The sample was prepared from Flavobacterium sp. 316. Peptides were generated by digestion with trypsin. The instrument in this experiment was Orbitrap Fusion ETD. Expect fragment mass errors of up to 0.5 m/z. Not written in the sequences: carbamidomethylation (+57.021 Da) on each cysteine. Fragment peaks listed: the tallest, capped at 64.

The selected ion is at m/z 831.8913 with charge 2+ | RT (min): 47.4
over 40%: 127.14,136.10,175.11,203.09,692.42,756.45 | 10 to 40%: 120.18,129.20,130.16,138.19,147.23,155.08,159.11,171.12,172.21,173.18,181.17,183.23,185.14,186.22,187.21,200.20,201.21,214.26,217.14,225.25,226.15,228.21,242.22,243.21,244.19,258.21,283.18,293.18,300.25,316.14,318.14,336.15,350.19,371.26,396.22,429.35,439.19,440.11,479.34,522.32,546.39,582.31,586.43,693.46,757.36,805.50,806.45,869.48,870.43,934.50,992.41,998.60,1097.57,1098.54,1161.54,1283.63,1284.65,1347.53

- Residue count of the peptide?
  It contains 14 residues.

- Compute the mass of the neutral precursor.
  1661.768 Da [(m/z − 1.00728) × 2].

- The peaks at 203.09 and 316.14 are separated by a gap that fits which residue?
  It works out to 113.05, which fits leucine or isoleucine (L/I) (residue mass 113.08).

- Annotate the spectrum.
  * 147.23 = y1 +K
* 439.19 = y3 +YE
* 586.43 = y4 +M[Oxidation]
* 756.45 = y6 +GL
* 869.48 = y7 +L
* 998.60 = y8 +E
* 1161.54 = y9 +Y
* 1347.53 = y11 +GE
* 203.09 = b2 +AM
* 316.14 = b3 +L
* 129.20 = y1-H2O
* 258.21 = y2-H2O
* 185.14 = b2-H2O
* 175.11 = a2
* 136.10 = imm Y
* 757.36 = y6 iso1
* 870.43 = y7 iso1

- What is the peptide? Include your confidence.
  AMLGEYELGLM[Oxidation]YEK
P(correct): 99%

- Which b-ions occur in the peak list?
  b2 and b3.

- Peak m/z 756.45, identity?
  m/z: 756.45 | Ion: y6 | Description: the last 6 residues (GLMYEK), charge 1+

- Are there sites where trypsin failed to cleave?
  No, none.

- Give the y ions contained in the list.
  y1, y3, y4, y6, y7, y8, y9 and y11.